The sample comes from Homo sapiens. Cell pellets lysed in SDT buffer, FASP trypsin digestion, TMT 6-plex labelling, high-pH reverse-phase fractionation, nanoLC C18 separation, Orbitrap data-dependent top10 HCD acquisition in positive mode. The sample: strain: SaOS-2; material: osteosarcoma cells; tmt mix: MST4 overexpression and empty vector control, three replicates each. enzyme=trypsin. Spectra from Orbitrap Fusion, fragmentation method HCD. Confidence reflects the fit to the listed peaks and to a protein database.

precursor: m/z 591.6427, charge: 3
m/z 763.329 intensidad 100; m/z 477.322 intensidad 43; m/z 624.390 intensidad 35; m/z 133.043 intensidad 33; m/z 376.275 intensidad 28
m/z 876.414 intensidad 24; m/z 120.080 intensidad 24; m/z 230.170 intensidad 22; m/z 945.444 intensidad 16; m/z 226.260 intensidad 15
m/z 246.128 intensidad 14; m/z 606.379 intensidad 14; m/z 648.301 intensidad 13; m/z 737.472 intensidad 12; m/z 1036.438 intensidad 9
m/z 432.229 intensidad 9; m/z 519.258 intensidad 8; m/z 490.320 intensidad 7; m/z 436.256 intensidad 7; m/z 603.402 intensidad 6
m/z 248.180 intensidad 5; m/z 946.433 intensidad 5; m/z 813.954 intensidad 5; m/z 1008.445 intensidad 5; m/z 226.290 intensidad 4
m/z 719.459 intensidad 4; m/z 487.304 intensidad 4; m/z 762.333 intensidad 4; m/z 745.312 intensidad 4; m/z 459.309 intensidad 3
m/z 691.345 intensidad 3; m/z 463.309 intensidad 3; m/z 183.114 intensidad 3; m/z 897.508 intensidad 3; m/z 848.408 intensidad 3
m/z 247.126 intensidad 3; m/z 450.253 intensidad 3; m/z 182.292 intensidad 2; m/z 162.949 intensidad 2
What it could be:
  [TMT6plex]-SDSEDIC[Carbamidomethyl]LFTK[TMT6plex] | 0.99
Modified residues: a TMT 6/10/11-plex tag on the N-terminus, carbamidomethylation on C7 and a TMT 6/10/11-plex tag on K11 | Monoisotopic mass: 1771.9068 Da | Mass error: -0.3 ppm | Explained intensity: 77% | Bonds covered: 9 of 10 | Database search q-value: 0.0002 | Protein: Ribosomal L1 domain-containing protein 1 (RSL1D1, O76021) | Taxon: Homo sapiens
Peak assignments:
mz,ion
120.080,imm. F
133.043,imm. C(cam)
230.170,cleaved tag
376.275,y1
432.229,b2
459.309,y2-18
477.322,y2
519.258,b3
606.379,y3-18
624.390,y3
648.301,b4
719.459,y4-18
737.472,y4
745.312,b5-18
763.329,b5
876.414,b6
897.508,y5
1008.445,a7
1036.438,b7